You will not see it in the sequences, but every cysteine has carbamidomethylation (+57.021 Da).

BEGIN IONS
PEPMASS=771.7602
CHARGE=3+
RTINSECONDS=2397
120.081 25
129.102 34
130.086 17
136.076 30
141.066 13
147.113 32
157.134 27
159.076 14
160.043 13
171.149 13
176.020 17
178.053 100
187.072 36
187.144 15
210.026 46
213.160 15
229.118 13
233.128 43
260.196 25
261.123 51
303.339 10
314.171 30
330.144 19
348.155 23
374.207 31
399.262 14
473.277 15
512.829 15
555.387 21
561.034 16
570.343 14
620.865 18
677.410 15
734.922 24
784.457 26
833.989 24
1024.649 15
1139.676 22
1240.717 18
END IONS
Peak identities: 129.102 is y1-H2O; 130.086 is y1-NH3; 136.076 is Imm-Y; 147.113 is y1; 159.076 is a2; 187.072 is b2; 260.196 is y2; 314.171 is internal VVD; 330.144 is internal SPY-H2O; 348.155 is internal SPY; 374.207 is internal PYI; 399.262 is y7^2; 473.277 is internal PYIV; 512.829 is y10^2; 555.387 is y5; 570.343 is y11^2; 620.865 is y12^2; 677.410 is y13^2; 734.922 is y14^2; 784.457 is y15^2; 833.989 is y16^2; 1024.649 is y10; 1139.676 is y11; 1240.717 is y12
Rank 1: ADSPYIVVDLTN(deam)GGLNKPVVIK (99%)
Modifications: deamidation on N12
Intensity explained: 56%
Cleavages seen: 12 of 21
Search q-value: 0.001
Source protein: VWFD domain-containing protein (BOX15_Mlig026350g1, A0A267GUZ7)
Position in protein: 5247-5268
Order taken from the database: A1-D2, S3-I6, G13-L15, N16-K17, P18-V20

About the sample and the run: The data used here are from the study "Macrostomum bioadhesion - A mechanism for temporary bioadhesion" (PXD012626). The specimen is from Macrostomum lignano. Conditions of this sample: strain: DV1; material: adhesive footprints. enzyme=trypsin. Instrument: Q Exactive (fragmentation by HCD).